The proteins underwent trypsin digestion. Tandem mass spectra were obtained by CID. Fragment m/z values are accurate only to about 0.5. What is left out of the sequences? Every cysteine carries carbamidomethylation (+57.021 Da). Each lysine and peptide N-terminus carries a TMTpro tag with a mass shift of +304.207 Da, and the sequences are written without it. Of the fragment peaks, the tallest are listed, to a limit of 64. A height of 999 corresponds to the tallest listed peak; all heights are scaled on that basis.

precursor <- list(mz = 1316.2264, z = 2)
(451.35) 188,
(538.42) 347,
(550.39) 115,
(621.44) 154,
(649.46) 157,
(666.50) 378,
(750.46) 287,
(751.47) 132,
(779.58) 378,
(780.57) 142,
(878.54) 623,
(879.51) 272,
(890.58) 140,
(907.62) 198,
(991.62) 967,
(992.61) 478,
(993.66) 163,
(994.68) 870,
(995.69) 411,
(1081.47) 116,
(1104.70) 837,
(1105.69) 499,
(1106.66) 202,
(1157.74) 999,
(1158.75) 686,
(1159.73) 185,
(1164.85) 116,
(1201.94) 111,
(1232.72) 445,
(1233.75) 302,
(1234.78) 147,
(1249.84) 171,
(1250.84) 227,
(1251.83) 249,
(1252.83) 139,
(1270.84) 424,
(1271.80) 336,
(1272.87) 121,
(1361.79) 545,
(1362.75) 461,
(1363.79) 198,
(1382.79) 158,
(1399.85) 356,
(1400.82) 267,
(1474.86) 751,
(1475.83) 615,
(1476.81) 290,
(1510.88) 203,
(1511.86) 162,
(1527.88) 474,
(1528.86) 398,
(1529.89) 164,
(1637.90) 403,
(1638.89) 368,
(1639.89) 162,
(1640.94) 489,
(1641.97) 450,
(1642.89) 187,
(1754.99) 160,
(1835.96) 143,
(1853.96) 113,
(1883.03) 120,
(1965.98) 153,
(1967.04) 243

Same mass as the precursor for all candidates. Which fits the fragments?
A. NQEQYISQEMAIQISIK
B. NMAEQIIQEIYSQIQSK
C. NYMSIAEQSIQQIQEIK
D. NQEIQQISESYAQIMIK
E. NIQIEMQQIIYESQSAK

B

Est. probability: 99%
Matched peaks: y_1+ = 451.35, y_2+ = 538.42, y_3+ = 666.50, y_4+ = 779.58, y_5+ = 907.62, y_6+ = 994.68, y_7+ = 1157.74, y_8+ = 1270.84, y_9+ = 1399.85, y_10+ = 1527.88, y_11+ = 1640.94, b_2+ = 550.39, b_3+ = 621.44, b_4+ = 750.46, b_5+ = 878.54, b_6+ = 991.62, b_7+ = 1104.70, b_8+ = 1232.72, b_9+ = 1361.79, b_10+ = 1474.86, b_11+ = 1637.90, b_14+ = 1965.98, y_3-NH3+ = 649.46, y_5-NH3+ = 890.58, y_9-NH3+ = 1382.79, y_10-NH3+ = 1510.88, b_13-NH3+ = 1835.96, b_4+ 13C = 751.47, y_4+ 13C = 780.57, b_5+ 13C = 879.51, b_6+ 13C = 992.61, y_6+ 13C = 995.69, b_7+ 13C = 1105.69, y_7+ 13C = 1158.75, b_8+ 13C = 1233.75, y_8+ 13C = 1271.80, b_9+ 13C = 1362.75, y_9+ 13C = 1400.82, b_10+ 13C = 1475.83, y_10-NH3+ 13C = 1511.86, y_10+ 13C = 1528.86, b_11+ 13C = 1638.89, y_11+ 13C = 1641.97